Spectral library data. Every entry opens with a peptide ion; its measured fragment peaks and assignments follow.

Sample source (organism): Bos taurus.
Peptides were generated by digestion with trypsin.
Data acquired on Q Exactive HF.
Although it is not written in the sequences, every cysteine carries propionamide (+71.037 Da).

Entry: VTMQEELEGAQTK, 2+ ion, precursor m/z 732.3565
101.071, Intensität 30 = imm. Q
104.053, Intensität 71 = imm. M
110.071, Intensität 30
130.087, Intensität 29 = y1-NH3+
136.074, Intensität 34
147.112, Intensität 35 = y1+
173.129, Intensität 56 = a2+
201.124, Intensität 73 = b2+
212.955, Intensität 51
243.076, Intensität 28
248.163, Intensität 29 = y2+
260.107, Intensität 44 = internal MQ
288.352, Intensität 31
504.278, Intensität 73 = y5+
557.776, Intensität 39 = y10-H2O++
633.321, Intensität 57 = y6+
875.446, Intensität 75 = y8+
1004.495, Intensität 100 = y9+
1132.538, Intensität 38 = y10+
1263.603, Intensität 37 = y11+
1307.243, Intensität 30
Conf.: 99%

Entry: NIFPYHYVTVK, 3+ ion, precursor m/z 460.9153
110.071, Intensität 15 = imm. H
120.081, Intensität 61 = imm. F
123.117, Intensität 4
129.102, Intensität 30 = y1-H2O+
130.065, Intensität 5
130.086, Intensität 25 = y1-NH3+
136.075, Intensität 50 = imm. Y
141.102, Intensität 15
147.113, Intensität 38 = y1+
155.118, Intensität 20
157.132, Intensität 5
173.128, Intensität 7 = internal VT-CO
175.119, Intensität 5
183.113, Intensität 22 = internal VT-H2O
200.139, Intensität 100 = a2+
201.123, Intensität 5 = internal VT
201.743, Intensität 3
212.960, Intensität 13
215.139, Intensität 3 = y4-NH3++
216.122, Intensität 8
217.133, Intensität 11 = internal FP-CO
228.134, Intensität 12 = b2+
233.128, Intensität 21 = internal PY-CO
233.164, Intensität 4
245.128, Intensität 10 = internal FP
246.132, Intensität 11
246.182, Intensität 8 = y2+
251.102, Intensität 6
257.693, Intensität 4
261.123, Intensität 7 = internal PY
271.143, Intensität 12
294.179, Intensität 4
301.128, Intensität 8 = internal YH
313.152, Intensität 7
328.115, Intensität 4
341.149, Intensität 9
347.229, Intensität 7 = y3+
373.712, Intensität 17 = y6++
398.180, Intensität 8 = internal PYH
402.183, Intensität 4
446.296, Intensität 7 = y4+
449.564, Intensität 8
451.192, Intensität 4
455.243, Intensität 11 = y7++
494.767, Intensität 8 = y8-H2O++
503.771, Intensität 60 = y8++
545.239, Intensität 4
577.303, Intensität 23 = y9++
582.296, Intensität 6
609.361, Intensität 19 = y5+
641.327, Intensität 6
660.309, Intensität 5 = internal PYHYV
663.796, Intensität 3
743.341, Intensität 3
746.419, Intensität 23 = y6+
756.352, Intensität 9
842.417, Intensität 4
909.477, Intensität 18 = y7+
1006.542, Intensität 5 = y8+
Conf.: 99%